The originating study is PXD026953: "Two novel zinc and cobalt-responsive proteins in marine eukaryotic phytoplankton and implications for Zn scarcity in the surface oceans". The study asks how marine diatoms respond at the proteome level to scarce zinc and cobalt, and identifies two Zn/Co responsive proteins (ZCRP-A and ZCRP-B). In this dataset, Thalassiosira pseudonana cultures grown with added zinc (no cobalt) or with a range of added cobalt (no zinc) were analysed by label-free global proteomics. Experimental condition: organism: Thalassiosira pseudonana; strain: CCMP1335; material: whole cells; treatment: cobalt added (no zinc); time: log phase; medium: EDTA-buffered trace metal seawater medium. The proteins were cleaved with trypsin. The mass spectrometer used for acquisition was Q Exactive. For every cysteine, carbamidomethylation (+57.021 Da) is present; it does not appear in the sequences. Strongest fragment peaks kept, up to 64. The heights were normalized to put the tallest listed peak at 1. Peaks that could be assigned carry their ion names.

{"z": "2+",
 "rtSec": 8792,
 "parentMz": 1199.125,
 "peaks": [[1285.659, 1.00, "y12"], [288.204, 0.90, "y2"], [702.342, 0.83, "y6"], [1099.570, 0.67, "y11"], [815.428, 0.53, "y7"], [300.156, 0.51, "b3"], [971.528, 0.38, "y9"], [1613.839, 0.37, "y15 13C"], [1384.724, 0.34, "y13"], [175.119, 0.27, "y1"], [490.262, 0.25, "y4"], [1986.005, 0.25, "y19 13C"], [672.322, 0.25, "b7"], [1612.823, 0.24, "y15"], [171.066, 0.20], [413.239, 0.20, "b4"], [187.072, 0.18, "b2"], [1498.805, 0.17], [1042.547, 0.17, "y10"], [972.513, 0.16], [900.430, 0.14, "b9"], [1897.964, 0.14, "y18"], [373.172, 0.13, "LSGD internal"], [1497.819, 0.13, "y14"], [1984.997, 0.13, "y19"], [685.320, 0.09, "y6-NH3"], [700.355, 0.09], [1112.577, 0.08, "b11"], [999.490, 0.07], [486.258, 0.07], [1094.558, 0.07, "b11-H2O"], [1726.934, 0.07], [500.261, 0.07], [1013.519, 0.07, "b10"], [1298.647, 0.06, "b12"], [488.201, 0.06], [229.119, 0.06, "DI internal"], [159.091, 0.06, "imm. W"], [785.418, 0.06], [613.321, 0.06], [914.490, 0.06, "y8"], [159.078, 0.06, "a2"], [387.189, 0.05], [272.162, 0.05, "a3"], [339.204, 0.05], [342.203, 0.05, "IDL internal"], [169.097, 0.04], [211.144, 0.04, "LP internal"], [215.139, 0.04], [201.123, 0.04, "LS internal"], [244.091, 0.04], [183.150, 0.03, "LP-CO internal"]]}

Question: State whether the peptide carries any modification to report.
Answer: No, none to report.

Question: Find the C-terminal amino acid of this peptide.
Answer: R (arginine).

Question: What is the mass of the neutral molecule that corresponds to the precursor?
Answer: Neutral mass: 2396.235 Da; formula: (m/z − 1.00728) × 2.

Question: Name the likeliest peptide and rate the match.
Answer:
- DALLSGDIDLVWGAGVLPDSDIR (high, 99%)

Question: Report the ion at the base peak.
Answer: Ion y12 is the peak at m/z 1285.659: the last 12 residues (WGAGVLPDSDIR), charge 1+.

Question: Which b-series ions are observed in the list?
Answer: b2, b3, b4, b7, b9, b10, b11 and b12.